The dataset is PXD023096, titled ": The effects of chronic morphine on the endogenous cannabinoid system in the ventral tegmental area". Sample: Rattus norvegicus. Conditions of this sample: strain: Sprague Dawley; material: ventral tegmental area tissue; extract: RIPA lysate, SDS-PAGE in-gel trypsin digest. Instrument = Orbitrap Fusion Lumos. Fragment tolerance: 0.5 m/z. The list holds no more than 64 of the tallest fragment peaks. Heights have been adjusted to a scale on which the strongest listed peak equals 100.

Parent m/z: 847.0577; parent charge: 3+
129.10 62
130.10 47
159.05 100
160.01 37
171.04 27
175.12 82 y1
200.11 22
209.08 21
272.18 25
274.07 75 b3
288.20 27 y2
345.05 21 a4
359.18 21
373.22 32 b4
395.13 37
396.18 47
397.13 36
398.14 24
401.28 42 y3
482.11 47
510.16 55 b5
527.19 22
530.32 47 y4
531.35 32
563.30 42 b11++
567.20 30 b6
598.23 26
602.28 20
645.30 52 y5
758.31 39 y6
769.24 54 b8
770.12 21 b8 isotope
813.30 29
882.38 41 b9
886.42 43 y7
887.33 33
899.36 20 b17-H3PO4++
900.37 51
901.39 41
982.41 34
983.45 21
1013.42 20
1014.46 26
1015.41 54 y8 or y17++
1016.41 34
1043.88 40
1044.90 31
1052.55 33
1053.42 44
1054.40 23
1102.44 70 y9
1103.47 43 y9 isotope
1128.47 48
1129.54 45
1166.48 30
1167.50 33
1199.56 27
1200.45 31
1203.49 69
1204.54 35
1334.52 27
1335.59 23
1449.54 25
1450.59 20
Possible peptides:
1. ACVVHGSDLKDMT(ph)SEQLDEILR	low, 55%
2. ACVVHGSDLKDMTS(ph)EQLDEILR	very low, 25%
3. ACVVHGS(ph)DLKDMTSEQLDEILR	very low, 20%
Too few site-determining ions to place the modification firmly.
Source protein: Sodium/potassium-transporting ATPase subunit alpha-2 (Atp1a2, P06686)
Organism: Rattus norvegicus
Precursor neutral mass: 2538.151 Da